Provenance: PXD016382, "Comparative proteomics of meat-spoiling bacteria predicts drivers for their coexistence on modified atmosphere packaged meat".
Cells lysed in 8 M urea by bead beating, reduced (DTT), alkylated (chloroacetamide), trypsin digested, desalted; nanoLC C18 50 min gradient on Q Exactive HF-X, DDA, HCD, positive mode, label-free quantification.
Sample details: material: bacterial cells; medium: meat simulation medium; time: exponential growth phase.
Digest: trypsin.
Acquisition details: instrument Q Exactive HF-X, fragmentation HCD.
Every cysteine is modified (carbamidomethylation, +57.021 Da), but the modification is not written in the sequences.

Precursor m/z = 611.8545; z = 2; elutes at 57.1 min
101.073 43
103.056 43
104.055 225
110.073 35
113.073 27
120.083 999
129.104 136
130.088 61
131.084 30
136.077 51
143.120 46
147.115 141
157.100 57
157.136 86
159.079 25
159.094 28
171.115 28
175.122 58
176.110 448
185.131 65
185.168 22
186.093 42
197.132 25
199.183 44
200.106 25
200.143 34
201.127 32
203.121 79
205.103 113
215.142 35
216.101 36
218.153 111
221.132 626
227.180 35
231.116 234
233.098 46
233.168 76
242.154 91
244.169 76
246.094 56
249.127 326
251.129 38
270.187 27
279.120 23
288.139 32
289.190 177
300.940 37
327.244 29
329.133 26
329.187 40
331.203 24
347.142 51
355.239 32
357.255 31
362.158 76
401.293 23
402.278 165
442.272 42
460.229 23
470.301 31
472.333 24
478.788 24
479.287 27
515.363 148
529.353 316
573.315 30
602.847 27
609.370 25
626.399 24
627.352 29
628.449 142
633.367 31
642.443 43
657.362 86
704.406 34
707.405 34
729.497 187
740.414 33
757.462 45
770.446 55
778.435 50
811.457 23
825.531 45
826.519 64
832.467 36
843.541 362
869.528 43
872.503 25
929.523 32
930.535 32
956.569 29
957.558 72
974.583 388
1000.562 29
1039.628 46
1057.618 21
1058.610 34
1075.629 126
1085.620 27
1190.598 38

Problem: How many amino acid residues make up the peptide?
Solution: Peptide length = 11 residues.

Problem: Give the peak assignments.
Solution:
104.055	M immonium
120.083	F immonium
129.104	y1-18
130.088	y1-17
147.115	y1
157.136	int. LA-28
185.131	int. LA
197.132	int. TL-18
199.183	int. LL-28
200.143	y2-18
201.127	y2-17
205.103	int. TM-28
215.142	int. TL
216.101	int. NT
218.153	y2
221.132	a2
227.180	int. LL
231.116	b2-18
233.098	int. TM
246.094	int. MN
249.127	b2
289.190	y3
329.133	int. TMN-18
329.187	int. NTL
347.142	int. TMN
362.158	b3-18
402.278	y4
442.272	int. NTLL
460.229	int. MNTL
478.788	y9-18^2
479.287	y9-17^2
515.363	y5
602.847	prec-18^2
628.449	y6
729.497	y7
825.531	y8-18
826.519	y8-17
843.541	y8
956.569	y9-18
957.558	y9-17
974.583	y9
1057.618	y10-18
1058.610	y10-17
1075.629	y10

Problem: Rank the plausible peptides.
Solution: FTMNTLLLAAK
Assignment confidence: confident

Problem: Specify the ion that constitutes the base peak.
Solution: m/z 120.083 is due to F immonium, that is, the immonium ion of phenylalanine.